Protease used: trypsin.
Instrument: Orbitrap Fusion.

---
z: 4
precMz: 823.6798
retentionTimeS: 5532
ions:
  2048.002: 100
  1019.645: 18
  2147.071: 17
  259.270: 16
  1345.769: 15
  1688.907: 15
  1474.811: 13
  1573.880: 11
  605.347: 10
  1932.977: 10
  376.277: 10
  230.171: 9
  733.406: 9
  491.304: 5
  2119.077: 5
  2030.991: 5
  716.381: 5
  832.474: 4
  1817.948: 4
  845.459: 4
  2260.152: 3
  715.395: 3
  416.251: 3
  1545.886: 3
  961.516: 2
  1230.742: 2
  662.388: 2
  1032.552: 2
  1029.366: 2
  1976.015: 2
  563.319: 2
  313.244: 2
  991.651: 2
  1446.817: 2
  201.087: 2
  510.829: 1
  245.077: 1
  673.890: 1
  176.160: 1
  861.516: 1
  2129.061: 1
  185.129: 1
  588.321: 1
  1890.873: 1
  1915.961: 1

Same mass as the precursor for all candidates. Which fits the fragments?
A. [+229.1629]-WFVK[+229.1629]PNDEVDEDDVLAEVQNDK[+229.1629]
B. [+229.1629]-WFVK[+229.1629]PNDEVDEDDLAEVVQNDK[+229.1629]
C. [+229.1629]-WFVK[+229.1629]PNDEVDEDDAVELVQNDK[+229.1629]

Candidate A.

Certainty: 99%
Fragment annotation: 185.13 is internal LA, 201.09 is internal AE, 230.17 is cleaved tag, 245.08 is internal DE, 376.28 is y1, 416.25 is b1, 491.30 is y2, 563.32 is b2, 588.32 is y3-NH3, 605.35 is y3, 662.39 is b3, 715.40 is y4-H2O, 716.38 is y4-NH3, 733.41 is y4, 832.47 is y5, 961.52 is y6, 991.65 is a4, 1019.65 is b4, 1032.55 is y7, 1230.74 is b6, 1345.77 is b7, 1446.82 is a8, 1474.81 is b8, 1545.89 is a9, 1573.88 is b9, 1688.91 is b10, 1817.95 is b11, 1915.96 is b12-NH3, 1932.98 is b12, 2030.99 is b13-NH3, 2048.00 is b13, 2119.08 is a14, 2129.06 is b14-H2O, 2147.07 is b14, 2260.15 is b15